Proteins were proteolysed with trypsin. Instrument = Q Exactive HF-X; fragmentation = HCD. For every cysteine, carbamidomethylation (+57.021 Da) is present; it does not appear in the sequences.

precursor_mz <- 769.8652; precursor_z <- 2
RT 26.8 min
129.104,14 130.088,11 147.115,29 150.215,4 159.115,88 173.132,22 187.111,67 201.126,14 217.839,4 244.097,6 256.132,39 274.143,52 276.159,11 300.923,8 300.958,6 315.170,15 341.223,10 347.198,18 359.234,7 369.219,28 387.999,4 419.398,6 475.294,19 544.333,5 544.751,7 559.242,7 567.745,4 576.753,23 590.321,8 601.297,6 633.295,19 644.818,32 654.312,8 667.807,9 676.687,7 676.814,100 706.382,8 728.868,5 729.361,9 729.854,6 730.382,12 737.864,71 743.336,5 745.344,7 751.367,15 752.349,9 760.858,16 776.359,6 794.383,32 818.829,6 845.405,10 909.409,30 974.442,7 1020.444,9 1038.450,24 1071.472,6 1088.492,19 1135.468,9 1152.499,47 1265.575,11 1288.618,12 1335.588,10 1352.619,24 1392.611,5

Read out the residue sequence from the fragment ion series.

The precursor ion (m/z 769.8652, charge 2+) has a neutral mass of 1537.716 Da.

Beginning at water plus a proton (19.018), read the y ions from the C-terminus:
y1 147.115: +128.097 = K
y2 276.159: +129.044 = E
y3 347.198: +71.039 = A
y4 475.294: +128.096 = K
y5 590.321: +115.027 = D
y7 794.383: +204.062 = tentatively G + M(+15.99), order unknown
y8 909.409: +115.026 = D
y9 1038.450: +129.041 = E
y10 1152.499: +114.049 = N
y11 1265.575: +113.076 = L/I
y12 1352.619: +87.044 = S
Interval from the last y ion to the full peptide (MH+): 186.10 = tentatively S + V, order unknown

Start at 1.007 (a proton) and follow the b series from the N-terminus:
b2 187.111: +186.104 = tentatively S + V, order unknown
b3 274.143: +87.032 = S
b(n) 745.344: +471.201 = a gap (residues unknown)
b(n) 1392.611: +647.267 = a gap (residues unknown)
MH+ less water exceeds the last b ion by 128.10, corresponding to K

Together the steps give <gap 186.104>SLNED<gap 204.062>DKAEK, with each open stretch written as its mass. L = Leu or Ile.

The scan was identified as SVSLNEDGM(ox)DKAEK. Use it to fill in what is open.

SV accounts for the 186.104 gap (calc. 186.100).
GM(ox) accounts for the 204.062 gap (calc. 204.057).
The whole peptide comes to 1537.693 Da, against 1537.716 measured.

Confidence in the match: secure
Fragment assignments: 147.115 = y1, 276.159 = y2, 347.198 = y3, 475.294 = y4, 590.321 = y5, 794.383 = y7, 909.409 = y8, 1038.450 = y9, 1152.499 = y10, 576.753 = y10(2+), 1265.575 = y11, 633.295 = y11(2+), 1352.619 = y12, 676.814 = y12(2+), 187.111 = b2, 274.143 = b3, 745.344 = b7, 1392.611 = b13, 129.104 = y1-H2O, 130.088 = y1-NH3, 730.382 = y7-CH4SO, 1020.444 = y9-H2O, 1135.468 = y10-NH3, 544.751 = y10-CH4SO(2+), 567.745 = y10-H2O(2+), 601.297 = y11-CH4SO(2+), 1288.618 = y12-CH4SO, 1335.588 = y12-NH3, 644.818 = y12-CH4SO(2+), 667.807 = y12-H2O(2+), 256.132 = b3-H2O, 369.219 = b4-H2O, 159.115 = a2, 737.864 = precursor-CH4SO(2+), 760.858 = precursor-H2O(2+), 173.132 = int(SL-CO), 201.126 = int(SL), 244.097 = int(NE), 315.170 = int(SLN)